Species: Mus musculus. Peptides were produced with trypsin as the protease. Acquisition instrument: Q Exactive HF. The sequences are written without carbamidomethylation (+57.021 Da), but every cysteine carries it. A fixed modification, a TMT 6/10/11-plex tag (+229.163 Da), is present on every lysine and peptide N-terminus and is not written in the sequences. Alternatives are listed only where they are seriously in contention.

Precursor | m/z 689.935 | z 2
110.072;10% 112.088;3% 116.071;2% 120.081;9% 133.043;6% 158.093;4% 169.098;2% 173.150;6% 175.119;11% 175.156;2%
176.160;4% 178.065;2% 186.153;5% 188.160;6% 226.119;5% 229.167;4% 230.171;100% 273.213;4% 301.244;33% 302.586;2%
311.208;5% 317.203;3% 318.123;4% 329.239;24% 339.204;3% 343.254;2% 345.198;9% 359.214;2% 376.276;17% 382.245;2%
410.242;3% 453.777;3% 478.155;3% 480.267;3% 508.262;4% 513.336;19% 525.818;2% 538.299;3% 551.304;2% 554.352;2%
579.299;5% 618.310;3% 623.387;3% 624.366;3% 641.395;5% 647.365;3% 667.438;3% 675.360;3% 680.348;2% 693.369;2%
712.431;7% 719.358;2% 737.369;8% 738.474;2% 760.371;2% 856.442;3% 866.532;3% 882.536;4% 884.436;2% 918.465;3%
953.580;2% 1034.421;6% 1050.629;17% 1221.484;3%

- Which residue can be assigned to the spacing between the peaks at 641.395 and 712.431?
  A residue mass of 71.037, that of alanine (A), matches the observed gap of 71.036.

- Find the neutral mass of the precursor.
  1377.855 Da, found by subtracting 1.00728 from the m/z and multiplying the difference by 2.

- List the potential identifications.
  VPAGLAQHK
Posterior probability: 0.99

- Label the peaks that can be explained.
  y(1) (376.276), y(2) (513.336), y(3) (641.395), y(4) (712.431), y(6) (882.536), y(7) (953.580), y(8) (1050.629), y(8) 2+ (525.818), b(1) (329.239), b(4) (554.352), b(5) (667.438), b(6) (738.474), b(7) (866.532), y(3)-H2O (623.387), y(3)-NH3 (624.366), a(1) (301.244), PAG internal (226.119), PAGL internal (339.204), PAGLA internal (410.242), PAGLAQ internal (538.299), imm H (110.072), intact tag (230.171)

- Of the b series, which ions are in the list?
  b1, b4, b5, b6 and b7.